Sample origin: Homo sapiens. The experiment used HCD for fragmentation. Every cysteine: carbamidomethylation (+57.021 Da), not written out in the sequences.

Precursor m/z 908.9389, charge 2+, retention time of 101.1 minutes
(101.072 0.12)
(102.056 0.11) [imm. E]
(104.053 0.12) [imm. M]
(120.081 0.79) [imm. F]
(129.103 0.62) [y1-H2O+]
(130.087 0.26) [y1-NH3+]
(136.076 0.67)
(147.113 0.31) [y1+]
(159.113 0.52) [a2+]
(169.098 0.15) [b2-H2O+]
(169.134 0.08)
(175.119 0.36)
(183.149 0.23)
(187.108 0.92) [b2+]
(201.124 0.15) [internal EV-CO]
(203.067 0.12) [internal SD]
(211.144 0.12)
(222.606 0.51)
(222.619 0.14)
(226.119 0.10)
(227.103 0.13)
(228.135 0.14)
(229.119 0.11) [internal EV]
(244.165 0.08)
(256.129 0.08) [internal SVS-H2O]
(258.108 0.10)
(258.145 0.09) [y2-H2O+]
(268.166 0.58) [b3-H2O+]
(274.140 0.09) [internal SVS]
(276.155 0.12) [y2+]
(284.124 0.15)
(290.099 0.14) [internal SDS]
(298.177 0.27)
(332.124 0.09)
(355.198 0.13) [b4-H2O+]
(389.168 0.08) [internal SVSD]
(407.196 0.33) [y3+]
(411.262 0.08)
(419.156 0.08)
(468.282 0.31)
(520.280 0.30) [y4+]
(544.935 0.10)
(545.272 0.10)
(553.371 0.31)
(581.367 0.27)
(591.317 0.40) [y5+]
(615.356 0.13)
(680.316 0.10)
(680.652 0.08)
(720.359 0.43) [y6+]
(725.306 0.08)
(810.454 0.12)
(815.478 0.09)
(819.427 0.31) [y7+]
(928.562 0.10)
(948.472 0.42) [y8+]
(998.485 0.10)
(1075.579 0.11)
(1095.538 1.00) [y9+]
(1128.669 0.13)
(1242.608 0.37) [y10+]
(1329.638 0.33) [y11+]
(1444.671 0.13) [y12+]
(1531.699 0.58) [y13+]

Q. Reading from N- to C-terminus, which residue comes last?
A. Lysine, symbol K.

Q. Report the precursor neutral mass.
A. 1815.863 Da [(m/z − 1.00728) × 2].

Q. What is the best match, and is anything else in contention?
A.
#1 VSVSDSFFEVEALMEK	99%

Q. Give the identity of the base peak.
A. Ion y9+ is the peak at m/z 1095.538: the last 9 residues (FEVEALMEK), charge 1+.

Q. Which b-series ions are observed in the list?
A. b2.

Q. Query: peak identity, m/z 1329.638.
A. The signal at m/z 1329.638 is annotated y11+: the last 11 residues (SFFEVEALMEK), charge 1+.

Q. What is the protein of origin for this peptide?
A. Sestrin-1 (SESN1, Q9Y6P5), residues 264 to 279.